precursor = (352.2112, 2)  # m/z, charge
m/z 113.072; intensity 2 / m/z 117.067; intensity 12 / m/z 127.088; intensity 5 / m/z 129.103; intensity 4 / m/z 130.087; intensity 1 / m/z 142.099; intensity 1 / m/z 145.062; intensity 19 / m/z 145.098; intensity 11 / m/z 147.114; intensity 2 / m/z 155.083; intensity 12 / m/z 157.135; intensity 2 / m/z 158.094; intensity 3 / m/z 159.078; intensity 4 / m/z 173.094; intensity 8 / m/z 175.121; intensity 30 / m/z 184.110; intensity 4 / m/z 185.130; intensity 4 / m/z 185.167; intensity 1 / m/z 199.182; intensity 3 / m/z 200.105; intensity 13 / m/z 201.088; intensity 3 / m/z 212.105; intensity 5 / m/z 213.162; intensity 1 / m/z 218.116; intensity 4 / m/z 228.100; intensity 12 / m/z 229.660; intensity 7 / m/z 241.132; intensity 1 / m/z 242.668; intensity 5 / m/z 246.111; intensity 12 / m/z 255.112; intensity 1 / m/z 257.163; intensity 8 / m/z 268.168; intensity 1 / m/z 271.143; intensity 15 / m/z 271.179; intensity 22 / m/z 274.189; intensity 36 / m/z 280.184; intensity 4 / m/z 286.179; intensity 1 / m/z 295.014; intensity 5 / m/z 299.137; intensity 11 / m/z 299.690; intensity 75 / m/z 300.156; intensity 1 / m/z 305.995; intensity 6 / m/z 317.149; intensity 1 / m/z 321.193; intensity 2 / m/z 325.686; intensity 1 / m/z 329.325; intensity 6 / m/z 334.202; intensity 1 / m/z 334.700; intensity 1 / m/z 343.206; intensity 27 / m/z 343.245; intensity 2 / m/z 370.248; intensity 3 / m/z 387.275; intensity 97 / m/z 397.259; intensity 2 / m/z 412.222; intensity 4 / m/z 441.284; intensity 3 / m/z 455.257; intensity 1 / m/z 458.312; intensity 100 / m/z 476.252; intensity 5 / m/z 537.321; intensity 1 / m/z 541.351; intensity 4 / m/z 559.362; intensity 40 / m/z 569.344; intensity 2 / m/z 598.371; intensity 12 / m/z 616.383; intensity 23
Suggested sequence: SGTALVR, 0.99
Calculated monoisotopic mass: 702.4024 Da | Explained intensity: 86% | Precursor neutral mass: 702.408 Da
Peak labels:
a2: 117.067
b2: 145.062
int. TA-28: 145.098
int. TA-18: 155.083
int. AL-28: 157.135
y1-17: 158.094
int. GT: 159.078
int. TA: 173.094
y1: 175.121
int. AL: 185.130
int. LV-28: 185.167
int. LV: 213.162
a3: 218.116
b3-18: 228.100
y4^2: 229.660
b3: 246.111
y2-17: 257.163
int. TAL-18: 268.168
y5-18^2: 271.179
y2: 274.189
y5^2: 280.184
int. TAL: 286.179
b4-18: 299.137
y6-18^2: 299.690
b4: 317.149
parent-18^2: 343.206
y3-17: 370.248
y3: 387.275
b5-18: 412.222
y4-17: 441.284
y4: 458.312
y5-18: 541.351
y5: 559.362
y6-18: 598.371
y6: 616.383

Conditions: Sample species: Homo sapiens. Digestion of the proteins employed trypsin. How were the ions fragmented? By HCD.